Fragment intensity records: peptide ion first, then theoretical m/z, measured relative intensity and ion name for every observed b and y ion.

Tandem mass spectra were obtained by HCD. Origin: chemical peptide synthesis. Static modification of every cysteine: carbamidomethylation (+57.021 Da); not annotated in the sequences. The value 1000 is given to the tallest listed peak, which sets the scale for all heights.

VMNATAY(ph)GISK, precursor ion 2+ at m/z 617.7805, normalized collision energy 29
* 147.113 / 50 (y1)
* 231.116 / 350 (b2)
* 234.145 / 100 (y2)
* 345.159 / 290 (b3)
* 347.229 / 20 (y3)
* 404.250 / 130 (y4)
* 410.186 / 20 (y7++)
* 416.196 / 100 (b4)
* 502.726 / 40 (y9++)
* 517.244 / 20 (b5)
* 568.246 / 70 (y10++)
* 647.280 / 240 (y5)
* 718.317 / 480 (y6)
* 819.365 / 870 (y7)
* 890.402 / 460 (y8)
* 1004.445 / 1000 (y9)
* 1135.485 / 100 (y10)

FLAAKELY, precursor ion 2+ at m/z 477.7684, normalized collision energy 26
* 182.081 / 260 (y1)
* 261.160 / 330 (b2)
* 295.165 / 50 (y2)
* 332.197 / 40 (b3)
* 404.234 / 20 (y7++)
* 552.303 / 60 (y4)
* 623.340 / 140 (y5)
* 694.377 / 1000 (y6)
* 807.461 / 130 (y7)

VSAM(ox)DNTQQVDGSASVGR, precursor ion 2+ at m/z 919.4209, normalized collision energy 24
* 175.119 / 90 (y1)
* 232.140 / 730 (y2)
* 258.145 / 60 (b3)
* 331.209 / 180 (y3)
* 405.180 / 190 (b4)
* 418.241 / 430 (y4)
* 489.278 / 290 (y5)
* 520.207 / 150 (b5)
* 576.310 / 140 (y6)
* 633.331 / 530 (y7)
* 735.298 / 120 (b7)
* 748.358 / 1000 (y8)
* 790.852 / 210 (y15++)
* 826.371 / 370 (y16++)
* 847.427 / 560 (y9)
* 863.356 / 130 (b8)
* 869.887 / 170 (y17++)
* 975.485 / 580 (y10)
* 991.415 / 190 (b9)
* 1090.483 / 240 (b10)
* 1103.544 / 360 (y11)
* 1204.592 / 280 (y12)
* 1205.510 / 200 (b11)
* 1262.532 / 10 (b12)
* 1318.635 / 210 (y13)
* 1349.564 / 60 (b13)
* 1420.601 / 70 (b14)
* 1433.661 / 270 (y14)
* 1507.633 / 40 (b15)
* 1580.697 / 30 (y15)
* 1606.701 / 80 (b16)
* 1651.734 / 10 (y16)
* 1663.723 / 10 (b17)

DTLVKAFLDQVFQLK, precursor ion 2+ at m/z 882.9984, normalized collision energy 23
* 260.197 / 167 (y2)
* 330.166 / 667 (b3)
* 388.255 / 167 (y3)
* 429.234 / 667 (b4)
* 535.324 / 333 (y4)
* 628.366 / 500 (b6)
* 668.885 / 500 (y11++)
* 718.419 / 333 (y12++)
* 762.451 / 333 (y6)
* 774.961 / 167 (y13++)
* 775.435 / 333 (b7)
* 825.485 / 333 (y14++)
* 877.478 / 333 (y7)
* 990.562 / 333 (y8)
* 1003.546 / 167 (b9)
* 1137.630 / 667 (y9)
* 1208.667 / 1000 (y10)
* 1336.762 / 667 (y11)

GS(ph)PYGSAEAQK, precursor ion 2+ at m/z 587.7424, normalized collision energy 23
* 147.113 / 60 (y1)
* 225.027 / 40 (b2)
* 275.171 / 30 (y2)
* 346.208 / 60 (y3)
* 475.251 / 40 (y4)
* 475.733 / 1000 (y9++)
* 485.143 / 50 (b4)
* 546.288 / 70 (y5)
* 559.232 / 20 (y10++)
* 633.320 / 90 (y6)
* 690.342 / 360 (y7)
* 853.405 / 150 (y8)
* 950.458 / 90 (y9)
* 1028.372 / 10 (b10)

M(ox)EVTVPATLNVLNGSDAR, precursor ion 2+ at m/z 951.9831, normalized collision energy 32
* 175.119 / 30 (y1)
* 246.156 / 210 (y2)
* 277.085 / 330 (b2)
* 376.154 / 390 (b3)
* 477.201 / 140 (b4)
* 505.237 / 30 (y5)
* 576.270 / 30 (b5)
* 619.279 / 40 (y6)
* 664.352 / 20 (y13++)
* 732.363 / 60 (y7)
* 831.432 / 20 (y8)
* 945.475 / 60 (y9)
* 1058.559 / 40 (y10)
* 1159.607 / 40 (y11)
* 1230.644 / 30 (y12)
* 1327.696 / 1000 (y13)
* 1426.765 / 60 (y14)
* 1527.812 / 110 (y15)
* 1626.881 / 20 (y16)

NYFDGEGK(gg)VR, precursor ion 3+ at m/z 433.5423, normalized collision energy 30
* 175.119 / 360 (y1)
* 258.666 / 200 (y3++)
* 274.187 / 460 (y2)
* 278.114 / 100 (b2)
* 287.177 / 120 (y4++)
* 351.698 / 90 (y5++)
* 380.209 / 130 (y6++)
* 425.182 / 70 (b3)
* 437.723 / 190 (y7++)
* 511.257 / 90 (y8++)
* 516.325 / 310 (y3)
* 573.347 / 1000 (y4)
* 702.389 / 190 (y5)
* 759.411 / 550 (y6)
* 874.438 / 500 (y7)